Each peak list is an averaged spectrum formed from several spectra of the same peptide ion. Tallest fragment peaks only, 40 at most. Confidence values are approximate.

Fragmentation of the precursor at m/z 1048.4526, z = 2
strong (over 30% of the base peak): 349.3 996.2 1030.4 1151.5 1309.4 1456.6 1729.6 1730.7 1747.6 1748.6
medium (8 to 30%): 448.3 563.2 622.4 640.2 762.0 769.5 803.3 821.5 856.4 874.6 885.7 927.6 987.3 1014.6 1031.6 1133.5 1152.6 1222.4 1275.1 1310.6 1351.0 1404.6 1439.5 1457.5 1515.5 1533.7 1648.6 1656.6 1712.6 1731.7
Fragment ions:
| m/z | ion |
|---|---|
| 349.3 | y3 |
| 448.3 | y4 |
| 563.2 | y5 |
| 622.4 | b5-H2O |
| 640.2 | b5 |
| 769.5 | y14-H2O²⁺ or b6-H2O |
| 803.3 | y7-H2O |
| 821.5 | y7 |
| 856.4 | b7-H2O |
| 996.2 | b17²⁺ |
| 1133.5 | y10-H2O |
| 1151.5 | y10 |
| 1152.6 | y10 M+1 |
| 1222.4 | y11 |
| 1309.4 | y12 |
| 1310.6 | y12 M+1 |
| 1404.6 | b12 |
| 1439.5 | y13-NH3 |
| 1456.6 | y13 |
| 1457.5 | y13 M+1 |
| 1515.5 | b13-H2O |
| 1533.7 | b13 |
| 1648.6 | b14 |
| 1656.6 | y15 |
| 1729.6 | b15-H2O |
| 1730.7 | b15-H2O M+1 |
| 1747.6 | b15 |
| 1748.6 | b15 M+1 |
Top candidate: FYETVFSASNEEEDVKDS - 0.99
Chemical formula: C91H130N20O37; Intensity explained: 78%; Protein: Transcription initiation factor TFIID subunit 3 (taf3, Q9P6P0); Protein positions: 138-155; Taxon: Schizosaccharomyces pombe; Order not fixed by the main ion series: F1-E3, T4-V5, S9-E11, K16-D17

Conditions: Material from Schizosaccharomyces pombe was analysed. The peptide ions were fragmented by CID. Low-resolution MS/MS; allow 0.5 m/z on fragment masses.